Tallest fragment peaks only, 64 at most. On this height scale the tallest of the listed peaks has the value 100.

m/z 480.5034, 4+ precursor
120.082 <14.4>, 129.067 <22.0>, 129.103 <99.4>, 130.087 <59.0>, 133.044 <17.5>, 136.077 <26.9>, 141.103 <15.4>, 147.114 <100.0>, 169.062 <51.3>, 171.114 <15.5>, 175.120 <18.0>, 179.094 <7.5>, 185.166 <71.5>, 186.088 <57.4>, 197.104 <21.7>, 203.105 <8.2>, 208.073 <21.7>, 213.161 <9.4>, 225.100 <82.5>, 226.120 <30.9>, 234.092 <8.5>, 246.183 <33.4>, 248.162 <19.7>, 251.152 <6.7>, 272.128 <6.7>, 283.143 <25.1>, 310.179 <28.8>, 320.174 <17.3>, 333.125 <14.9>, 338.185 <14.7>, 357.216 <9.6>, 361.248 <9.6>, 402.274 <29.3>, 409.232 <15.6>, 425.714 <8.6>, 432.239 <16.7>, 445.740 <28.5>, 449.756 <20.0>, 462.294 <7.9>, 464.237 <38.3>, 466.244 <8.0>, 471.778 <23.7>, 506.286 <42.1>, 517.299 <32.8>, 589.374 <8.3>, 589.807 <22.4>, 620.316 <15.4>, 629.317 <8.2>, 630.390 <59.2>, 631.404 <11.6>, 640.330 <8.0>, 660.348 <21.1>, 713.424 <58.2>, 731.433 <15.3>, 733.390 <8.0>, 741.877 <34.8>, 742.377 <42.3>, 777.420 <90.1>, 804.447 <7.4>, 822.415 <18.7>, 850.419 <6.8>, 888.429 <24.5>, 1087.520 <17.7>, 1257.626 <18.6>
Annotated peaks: 147.114 y1, 129.103 y1-H2O, 185.166 a2, 130.087 y1-NH3, 742.377 y13++ iso1, 741.877 y13++, 283.143 internal PQG, 888.429 y7, 248.162 y2, 1257.626 y11, 1087.520 y9, 133.044 Imm-C(cam), 320.174 internal ISH-H2O, 620.316 y11-H2O++, 338.185 internal ISH, 361.248 y3, 213.161 b2, 629.317 y11++, 462.294 y4
Call: VISHPQGLAQC(+57.02)EHTLTK, probability 99%
Modified residues: carbamidomethylation on C11
Elemental formula: C82H135N25O26S
Theoretical neutral mass: 1917.9731 Da
Precursor error: +5.9 ppm
Cleavages seen: 9 of 16
Neutral mass: 1917.984 Da
Stretches of unproven order: V1-I2, S3-H4, P5-Q6, G7-L8, A9-Q10, C11-H13

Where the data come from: Sample source (organism): Arabidopsis thaliana. Sample conditions: strain: Col-0; genotype: wild type; material: seedlings (cotyledons); treatment: lincomycin; time: 6 days after sowing; extract: soluble protein fraction. Digestion enzyme: trypsin. The instrument used was Q Exactive.